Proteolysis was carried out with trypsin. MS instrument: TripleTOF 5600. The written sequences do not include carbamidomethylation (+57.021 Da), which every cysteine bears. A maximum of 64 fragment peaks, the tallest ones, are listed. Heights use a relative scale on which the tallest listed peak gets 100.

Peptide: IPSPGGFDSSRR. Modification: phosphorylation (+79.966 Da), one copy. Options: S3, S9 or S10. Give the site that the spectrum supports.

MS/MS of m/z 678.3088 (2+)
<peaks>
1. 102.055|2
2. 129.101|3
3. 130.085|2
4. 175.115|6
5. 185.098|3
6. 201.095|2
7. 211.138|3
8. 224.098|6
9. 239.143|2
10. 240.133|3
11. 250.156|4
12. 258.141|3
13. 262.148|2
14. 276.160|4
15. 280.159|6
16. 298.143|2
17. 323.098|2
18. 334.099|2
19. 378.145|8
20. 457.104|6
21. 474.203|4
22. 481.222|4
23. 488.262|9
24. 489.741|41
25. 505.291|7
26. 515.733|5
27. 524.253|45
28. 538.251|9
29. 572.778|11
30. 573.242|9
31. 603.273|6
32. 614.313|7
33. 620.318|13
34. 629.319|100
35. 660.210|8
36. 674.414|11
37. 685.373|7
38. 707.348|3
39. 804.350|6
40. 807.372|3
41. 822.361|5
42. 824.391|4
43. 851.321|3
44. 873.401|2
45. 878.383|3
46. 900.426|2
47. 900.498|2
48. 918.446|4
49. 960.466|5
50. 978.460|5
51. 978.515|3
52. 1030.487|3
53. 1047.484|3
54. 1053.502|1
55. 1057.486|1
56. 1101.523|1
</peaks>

The fragment evidence, b3 at 378.145, y9^2 at 489.741 and y5 at 620.318, agrees with S3 but not with S9. It is S3, and not S10, that fits b3 at 378.145, y9^2 at 489.741 and y5 at 620.318. The peptide is IPS(+79.97)PGGFDSSRR, with the modification on S3.

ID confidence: 99%
Fragment assignments: y4 at 505.291 | y5 at 620.318 | y7 at 824.391 | y9 at 978.460 | y9^2 at 489.741 | y10^2 at 573.242 | b3 at 378.145 | b8 at 851.321 | y4-17 at 488.262 | y5-17 at 603.273 | y7-17 at 807.372 | y9-18 at 960.466 | y9-17^2 at 481.222 | y10-98 at 1047.484 | y10-98^2 at 524.253 | y11-98^2 at 572.778 | p-98^2 at 629.319 | internal PGGFD at 474.203